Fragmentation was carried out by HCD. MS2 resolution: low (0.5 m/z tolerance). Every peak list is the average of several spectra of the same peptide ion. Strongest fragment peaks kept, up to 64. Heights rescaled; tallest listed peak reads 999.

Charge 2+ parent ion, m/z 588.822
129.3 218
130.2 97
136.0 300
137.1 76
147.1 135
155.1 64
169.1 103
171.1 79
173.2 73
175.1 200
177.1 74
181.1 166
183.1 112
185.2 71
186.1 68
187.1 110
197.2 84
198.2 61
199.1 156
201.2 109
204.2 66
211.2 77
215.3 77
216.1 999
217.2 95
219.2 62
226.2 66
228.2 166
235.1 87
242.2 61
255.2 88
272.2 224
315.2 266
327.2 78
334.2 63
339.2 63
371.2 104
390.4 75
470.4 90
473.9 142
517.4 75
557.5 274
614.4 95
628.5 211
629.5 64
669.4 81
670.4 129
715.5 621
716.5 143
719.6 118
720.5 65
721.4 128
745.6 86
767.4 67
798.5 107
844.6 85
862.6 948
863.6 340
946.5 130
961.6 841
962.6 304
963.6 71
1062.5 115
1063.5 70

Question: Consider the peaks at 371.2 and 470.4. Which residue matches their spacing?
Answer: A difference of 99.2 is observed; it matches valine (V), residue mass 99.1.

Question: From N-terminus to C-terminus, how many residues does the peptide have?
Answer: 11 residues in total.

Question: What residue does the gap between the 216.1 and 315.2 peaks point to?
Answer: The observed gap, 99.1, agrees with the residue mass of valine (V), 99.1.

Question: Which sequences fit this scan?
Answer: SQVFSASVVPR
ID confidence: 99%

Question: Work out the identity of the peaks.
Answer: 216.1 [b2]; 862.6 [y8]; 961.6 [y9]; 715.5 [y7]; 863.6 [y8 isotope]; 962.6 [y9 isotope]; 557.5 [y5]; 315.2 [b3]; 272.2 [y2]; 628.5 [y6]; 175.1 [y1]; 199.1 [b2-NH3]; 716.5 [y7 isotope]; 371.2 [y3]; 470.4 [y4]; 255.2 [y2-NH3]; 629.5 [y6 isotope]

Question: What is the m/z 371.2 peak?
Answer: That's y3 at m/z 371.2, in other words the last 3 residues (VPR), charge 1+.

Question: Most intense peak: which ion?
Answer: At m/z 216.1: b2, corresponding to the first 2 residues (SQ), charge 1+.

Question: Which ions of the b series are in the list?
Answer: b2 and b3.

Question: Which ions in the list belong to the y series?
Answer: y1, y2, y3, y4, y5, y6, y7, y8 and y9.